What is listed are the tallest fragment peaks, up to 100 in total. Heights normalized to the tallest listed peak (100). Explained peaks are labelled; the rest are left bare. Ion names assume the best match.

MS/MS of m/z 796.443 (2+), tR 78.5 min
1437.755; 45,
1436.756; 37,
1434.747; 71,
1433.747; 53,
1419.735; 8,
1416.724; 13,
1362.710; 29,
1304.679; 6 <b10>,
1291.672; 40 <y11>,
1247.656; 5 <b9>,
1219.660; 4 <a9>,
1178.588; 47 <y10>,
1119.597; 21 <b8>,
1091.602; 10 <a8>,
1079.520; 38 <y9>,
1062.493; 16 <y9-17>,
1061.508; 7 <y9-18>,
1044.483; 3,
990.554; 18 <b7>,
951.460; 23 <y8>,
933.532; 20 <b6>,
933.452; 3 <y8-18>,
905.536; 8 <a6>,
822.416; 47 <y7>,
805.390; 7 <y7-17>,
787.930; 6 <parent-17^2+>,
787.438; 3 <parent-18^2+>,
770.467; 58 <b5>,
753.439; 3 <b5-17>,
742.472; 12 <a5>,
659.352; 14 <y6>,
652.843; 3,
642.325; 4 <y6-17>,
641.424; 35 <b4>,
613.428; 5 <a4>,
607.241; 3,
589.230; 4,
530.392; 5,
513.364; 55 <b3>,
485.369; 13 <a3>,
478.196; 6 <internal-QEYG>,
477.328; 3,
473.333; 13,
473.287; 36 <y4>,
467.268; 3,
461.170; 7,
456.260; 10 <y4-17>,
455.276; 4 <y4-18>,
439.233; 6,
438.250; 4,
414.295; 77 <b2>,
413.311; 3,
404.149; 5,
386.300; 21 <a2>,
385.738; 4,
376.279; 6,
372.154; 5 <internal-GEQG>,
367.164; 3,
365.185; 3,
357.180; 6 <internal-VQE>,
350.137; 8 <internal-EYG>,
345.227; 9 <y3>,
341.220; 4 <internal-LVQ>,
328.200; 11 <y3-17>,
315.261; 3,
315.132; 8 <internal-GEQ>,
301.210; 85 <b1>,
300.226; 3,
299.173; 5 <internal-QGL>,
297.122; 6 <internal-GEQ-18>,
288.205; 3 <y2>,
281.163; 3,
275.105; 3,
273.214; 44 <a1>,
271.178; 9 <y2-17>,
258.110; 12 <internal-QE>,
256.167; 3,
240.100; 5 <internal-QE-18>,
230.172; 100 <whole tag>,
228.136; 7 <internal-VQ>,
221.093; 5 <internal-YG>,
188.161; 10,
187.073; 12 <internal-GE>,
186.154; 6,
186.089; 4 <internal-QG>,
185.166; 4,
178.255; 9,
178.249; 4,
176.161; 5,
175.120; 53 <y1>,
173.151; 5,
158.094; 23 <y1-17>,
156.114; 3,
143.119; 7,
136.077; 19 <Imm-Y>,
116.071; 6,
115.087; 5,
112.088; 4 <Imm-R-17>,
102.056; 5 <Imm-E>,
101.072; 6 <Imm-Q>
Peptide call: (tmt)-ALVQEYGEQGLR, very strong, 99%
Theoretical neutral mass: 1590.8569 Da
Share of listed intensity explained: 73%
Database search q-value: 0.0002
Observed mass: 1590.871 Da

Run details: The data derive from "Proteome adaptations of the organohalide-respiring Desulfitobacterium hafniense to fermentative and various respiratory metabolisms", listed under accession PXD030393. Sample species: Desulfitobacterium hafniense DCB-2. Recorded for this sample: strain: DCB-2; material: cells; extract: OFF-Gel peptide fraction; fraction: 02. Digestion of the proteins employed trypsin. Fragmentation was carried out by HCD, with Orbitrap Fusion Lumos as the instrument.